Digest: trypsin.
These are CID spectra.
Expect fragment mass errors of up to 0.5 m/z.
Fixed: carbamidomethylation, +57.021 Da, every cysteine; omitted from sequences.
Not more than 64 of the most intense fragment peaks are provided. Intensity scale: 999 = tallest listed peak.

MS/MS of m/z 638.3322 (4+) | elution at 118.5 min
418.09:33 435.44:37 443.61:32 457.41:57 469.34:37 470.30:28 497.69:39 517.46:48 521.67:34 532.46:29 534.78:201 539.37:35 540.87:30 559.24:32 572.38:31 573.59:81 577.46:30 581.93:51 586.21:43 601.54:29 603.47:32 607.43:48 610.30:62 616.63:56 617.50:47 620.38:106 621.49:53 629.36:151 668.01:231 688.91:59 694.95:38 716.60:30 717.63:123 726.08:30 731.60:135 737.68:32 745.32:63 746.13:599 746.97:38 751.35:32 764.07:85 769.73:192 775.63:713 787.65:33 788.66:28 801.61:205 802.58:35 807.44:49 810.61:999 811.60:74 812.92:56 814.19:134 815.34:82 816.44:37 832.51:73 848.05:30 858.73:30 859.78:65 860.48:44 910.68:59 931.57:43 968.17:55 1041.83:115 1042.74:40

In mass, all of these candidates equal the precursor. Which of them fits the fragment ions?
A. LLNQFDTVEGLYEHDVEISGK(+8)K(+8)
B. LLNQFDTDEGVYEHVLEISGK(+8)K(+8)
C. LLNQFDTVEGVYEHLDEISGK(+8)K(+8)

Option C, LLNQFDTVEGVYEHLDEISGK(+8)K(+8). Matching the b and y ions to the spectrum gives 21 for A, 16 for B and 25 for C.

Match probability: 0.99
Identified fragments: {"y4": 435.44, "b4": 469.34, "b5": 616.63, "y11++": 668.01, "y12++": 717.63, "b6": 731.60, "y13++": 746.13, "y20+++ or y7-NH3": 775.63, "y14-H2O++": 801.61, "y14++": 810.61, "b7": 832.51, "b8": 931.57, "y18++": 1041.83}